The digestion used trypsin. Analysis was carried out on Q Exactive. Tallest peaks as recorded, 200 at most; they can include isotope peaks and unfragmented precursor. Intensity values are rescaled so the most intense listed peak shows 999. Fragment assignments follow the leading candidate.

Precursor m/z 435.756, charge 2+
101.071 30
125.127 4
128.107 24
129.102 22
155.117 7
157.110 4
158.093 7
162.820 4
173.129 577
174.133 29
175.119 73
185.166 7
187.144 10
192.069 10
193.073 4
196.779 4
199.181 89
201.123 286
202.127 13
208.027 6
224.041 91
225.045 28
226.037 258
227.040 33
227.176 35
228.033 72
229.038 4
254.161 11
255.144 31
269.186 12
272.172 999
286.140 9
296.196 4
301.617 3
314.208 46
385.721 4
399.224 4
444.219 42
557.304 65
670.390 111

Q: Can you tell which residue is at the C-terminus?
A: Arginine, written R.

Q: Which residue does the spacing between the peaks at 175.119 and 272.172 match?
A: The step is 97.053; proline (P) has residue mass 97.053 and matches it.

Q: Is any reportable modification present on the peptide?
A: No reportable modification.

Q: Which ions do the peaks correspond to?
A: y1 at 175.119, y2 at 272.172, y4 at 444.219, y5 at 557.304, y6 at 670.390, b2 at 201.123, b3 at 314.208, y1-H2O at 157.110, y1-NH3 at 158.093, y2-H2O at 254.161, y2-NH3 at 255.144, b3-H2O at 296.196, a2 at 173.129, internal II-CO at 199.181, internal II at 227.176, internal IGD at 286.140, internal IIGD at 399.224, a2 M+1 at 174.133, b2 M+1 at 202.127

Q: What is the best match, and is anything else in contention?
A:
- TVIIGDPR (confident)

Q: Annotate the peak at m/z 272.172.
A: m/z 272.172 represents y2, namely the last 2 residues (PR), charge 1+.

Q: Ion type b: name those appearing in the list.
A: b2 and b3.